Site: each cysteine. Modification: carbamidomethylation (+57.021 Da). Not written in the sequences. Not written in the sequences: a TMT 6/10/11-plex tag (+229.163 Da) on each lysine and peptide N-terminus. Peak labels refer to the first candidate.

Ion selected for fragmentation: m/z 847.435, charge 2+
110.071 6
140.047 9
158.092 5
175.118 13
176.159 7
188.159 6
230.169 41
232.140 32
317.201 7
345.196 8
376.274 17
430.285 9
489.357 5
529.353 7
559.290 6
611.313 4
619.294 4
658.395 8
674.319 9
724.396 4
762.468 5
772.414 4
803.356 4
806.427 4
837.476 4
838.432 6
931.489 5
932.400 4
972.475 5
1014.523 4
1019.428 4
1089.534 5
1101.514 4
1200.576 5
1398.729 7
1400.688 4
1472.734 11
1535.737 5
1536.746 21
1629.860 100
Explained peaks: {"y1": 175.118, "y2": 232.140, "b1": 317.201, "b2": 430.285, "b3": 529.353, "b4": 658.395, "b7": 931.489, "y1-NH3": 158.092, "y10-CH4SO": 972.475, "y11-CH4SO": 1101.514, "y12-CH4SO": 1200.576, "b8-CH4SO": 1014.523, "b12-CH4SO": 1398.729, "p-H2O^2+": 838.432, "cleaved tag": 230.169}
Best hit: SLVESGEM(+15.99)VLGDGR
Conf.: very strong, 99%
Other possibilities: none found
Calculated monoisotopic mass: 1692.8555 Da
Matched intensity: 38%
Bond coverage: 7 of 13
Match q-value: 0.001
From protein: ATPase dynein-related AAA domain-containing protein (NEMVEDRAFT_v1g1563, A7T4U1)
Location: 96-109
Protein's organism: Nematostella vectensis
Precursor neutral mass: 1692.855 Da

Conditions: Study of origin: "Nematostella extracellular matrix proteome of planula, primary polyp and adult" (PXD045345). This sample is of Nematostella vectensis origin. Conditions of this sample: material: decellularized mesoglea (extracellular matrix). Cleaved with trypsin. The experiment used Q Exactive as its mass spectrometer.